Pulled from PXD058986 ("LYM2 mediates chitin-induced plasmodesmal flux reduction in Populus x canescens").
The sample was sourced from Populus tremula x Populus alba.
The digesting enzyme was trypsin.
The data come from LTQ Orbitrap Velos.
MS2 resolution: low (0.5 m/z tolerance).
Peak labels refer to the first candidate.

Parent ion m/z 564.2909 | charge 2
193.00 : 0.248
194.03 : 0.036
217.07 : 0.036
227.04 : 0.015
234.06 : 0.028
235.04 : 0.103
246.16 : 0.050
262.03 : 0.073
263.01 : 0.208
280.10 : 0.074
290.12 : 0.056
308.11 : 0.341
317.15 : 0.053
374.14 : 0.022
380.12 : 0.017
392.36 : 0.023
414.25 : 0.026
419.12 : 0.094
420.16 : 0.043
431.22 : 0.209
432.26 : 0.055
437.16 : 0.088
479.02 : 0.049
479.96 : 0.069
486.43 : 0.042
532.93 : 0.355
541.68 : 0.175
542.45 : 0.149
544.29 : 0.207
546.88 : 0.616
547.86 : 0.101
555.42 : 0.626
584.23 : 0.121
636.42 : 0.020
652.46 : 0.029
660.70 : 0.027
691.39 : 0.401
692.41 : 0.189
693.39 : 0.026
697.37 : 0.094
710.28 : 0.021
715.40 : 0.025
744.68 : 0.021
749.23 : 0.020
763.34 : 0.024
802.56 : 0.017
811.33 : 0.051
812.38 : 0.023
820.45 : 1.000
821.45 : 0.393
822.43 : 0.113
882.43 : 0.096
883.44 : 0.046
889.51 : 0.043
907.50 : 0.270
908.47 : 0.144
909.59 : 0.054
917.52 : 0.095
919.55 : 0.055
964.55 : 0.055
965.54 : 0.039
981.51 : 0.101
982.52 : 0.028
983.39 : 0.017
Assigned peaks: y2 +VK (246.16), y3 +A (317.15), y4 +N (431.22), y5 +L (544.29), y6 +F (691.39), y7 +E (820.45), y8 +S (907.50), b2 +(cam)-YS (308.11), b3 +E (437.16), b4 +F (584.23), b5 +L (697.37), b6 +N (811.33), b7 +A (882.43), b8 +V (981.51), y4-NH3 (414.25), y8-H2O (889.51), b2-H2O (290.12), b3-H2O (419.12), a1 (193.00), a2 (280.10), p-H2O^2 (555.42), y4 isotope (432.26), y6 isotope (692.41), b6 isotope (812.38), y7 isotope (821.45), b7 isotope (883.44), y8 isotope (908.47), b8 isotope (982.52)
Possible identities:
1. (cam)-YSEFLNAVK, 85%
Modifications: carbamidomethylation on the N-terminus | Precursor mass error: +1.2 ppm | Share of listed intensity explained: 65% | Backbone bonds with an ion: 8 of 8 | Observed mass: 1126.567 Da